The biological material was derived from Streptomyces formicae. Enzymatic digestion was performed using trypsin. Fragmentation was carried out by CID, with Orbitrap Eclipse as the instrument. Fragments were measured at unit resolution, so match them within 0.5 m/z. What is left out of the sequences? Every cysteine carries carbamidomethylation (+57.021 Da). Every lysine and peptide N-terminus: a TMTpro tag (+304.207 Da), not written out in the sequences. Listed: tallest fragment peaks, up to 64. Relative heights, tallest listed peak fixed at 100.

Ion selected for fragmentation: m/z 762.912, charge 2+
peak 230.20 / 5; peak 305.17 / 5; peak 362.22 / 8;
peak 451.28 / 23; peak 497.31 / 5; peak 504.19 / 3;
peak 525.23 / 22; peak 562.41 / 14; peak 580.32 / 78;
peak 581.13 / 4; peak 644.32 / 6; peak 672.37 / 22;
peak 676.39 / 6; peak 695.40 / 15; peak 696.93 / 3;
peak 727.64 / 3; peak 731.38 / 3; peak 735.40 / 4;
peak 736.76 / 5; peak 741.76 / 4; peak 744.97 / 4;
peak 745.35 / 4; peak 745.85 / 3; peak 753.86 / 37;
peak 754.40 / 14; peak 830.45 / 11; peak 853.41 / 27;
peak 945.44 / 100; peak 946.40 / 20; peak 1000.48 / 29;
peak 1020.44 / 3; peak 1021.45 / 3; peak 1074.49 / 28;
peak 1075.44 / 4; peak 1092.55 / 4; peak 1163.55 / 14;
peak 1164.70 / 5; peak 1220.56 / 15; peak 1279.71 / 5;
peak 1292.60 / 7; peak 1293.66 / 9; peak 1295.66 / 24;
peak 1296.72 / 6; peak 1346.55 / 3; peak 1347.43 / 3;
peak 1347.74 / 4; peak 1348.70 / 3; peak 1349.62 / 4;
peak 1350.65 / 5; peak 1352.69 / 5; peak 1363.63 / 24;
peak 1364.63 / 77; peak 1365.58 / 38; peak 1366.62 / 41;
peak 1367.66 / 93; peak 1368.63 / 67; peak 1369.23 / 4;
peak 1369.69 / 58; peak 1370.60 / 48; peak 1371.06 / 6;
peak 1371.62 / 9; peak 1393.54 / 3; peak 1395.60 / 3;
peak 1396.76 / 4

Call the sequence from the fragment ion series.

Precursor: m/z 762.912; charge: 2+; neutral mass: 1523.809 Da.

Series: y; read from: C-terminus; start: water plus a proton (19.018):
y1 451.28: +432.26 = K(+304.21)
y2 580.32: +129.04 = E
y3 695.40: +115.08 = D
y5 853.41: +158.01 = a mass that would fit A + S, or G + T
y6 1000.48: +147.07 = F
y7 1163.55: +163.07 = Y
From the last y ion to the whole peptide (MH+): 361.27 = G with the terminal +304.21

With a proton (1.007) as the starting point, the b ladder from the N-terminus reads:
b1 362.22: +361.21 = G with the terminal +304.21
b2 525.23: +163.01 = Y
b3 672.37: +147.14 = F
b5 830.45: +158.08 = a mass that would fit A + S, or G + T
b6 945.44: +114.99 = D
b7 1074.49: +129.05 = E
Last b -> MH+ - H2O (whole peptide): 432.32 = K(+304.21)

Reading, N- to C-terminus: GYF<158.08>DEK (unresolved stretches are given as masses).

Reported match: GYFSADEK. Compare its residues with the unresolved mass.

158.08 Da is SA, whose residues add up to 158.069.
Peptide mass: 1523.812 Da (calculated).

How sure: 98%
Fragment assignments:
362.22 b1
451.28 y1
497.31 a2
525.23 b2
562.41 y2-H2O
580.32 y2
581.13 y2 M+1
644.32 a3
672.37 b3
695.40 y3
731.38 a4
753.86 prec-H2O(2+)
830.45 b5
853.41 y5
945.44 b6
946.40 b6 M+1
1000.48 y6
1074.49 b7
1075.44 b7 M+1
1163.55 y7
1164.70 y7 M+1